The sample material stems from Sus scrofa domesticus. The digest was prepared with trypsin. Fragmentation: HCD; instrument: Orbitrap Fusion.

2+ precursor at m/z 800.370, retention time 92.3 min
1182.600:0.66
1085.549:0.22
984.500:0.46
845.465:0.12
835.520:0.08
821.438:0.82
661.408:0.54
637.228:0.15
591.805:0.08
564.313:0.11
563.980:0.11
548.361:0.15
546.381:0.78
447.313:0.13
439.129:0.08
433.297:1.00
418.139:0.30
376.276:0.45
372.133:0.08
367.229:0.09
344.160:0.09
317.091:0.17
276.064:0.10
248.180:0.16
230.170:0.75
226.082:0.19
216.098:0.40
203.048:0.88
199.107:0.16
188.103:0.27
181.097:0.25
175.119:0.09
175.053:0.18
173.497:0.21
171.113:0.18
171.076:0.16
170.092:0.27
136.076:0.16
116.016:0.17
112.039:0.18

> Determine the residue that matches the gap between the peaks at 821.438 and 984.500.
The gap amounts to 163.062; the matching residue is tyrosine (Y) at residue mass 163.063.

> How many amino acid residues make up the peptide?
It contains 11 residues.

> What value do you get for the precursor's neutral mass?
Result 1598.725 Da; calc: (m/z − 1.00728) × 2.

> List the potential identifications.
1) [+42.0106]-C[+57.0215]NTPTYC[+57.0215]DLGK[+229.1629] (very high)

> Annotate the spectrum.
433.30 is y2, 203.05 is b1, 821.44 is y5, 546.38 is y3, 230.17 is intact tag, 1182.60 is y8, 661.41 is y4, 984.50 is y6, 376.28 is y1, 216.10 is int NT, 418.14 is b3, 188.10 is int NT-CO, 181.10 is int TP-H2O, 1085.55 is y7, 175.05 is a1, 171.11 is int LG, 317.09 is b2, 136.08 is Y immonium, 199.11 is int TP, 637.23 is int PTYC[+57.0215]D, 276.06 is int C[+57.0215]D, 591.81 is y8^2, 439.13 is int YC[+57.0215]D

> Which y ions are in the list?
y1, y2, y3, y4, y5, y6, y7 and y8.

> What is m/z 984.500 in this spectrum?
The ion at m/z 984.500 is y6, corresponding to the last 6 residues (YCDLGK), charge 1+.

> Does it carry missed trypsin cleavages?
No missed sites.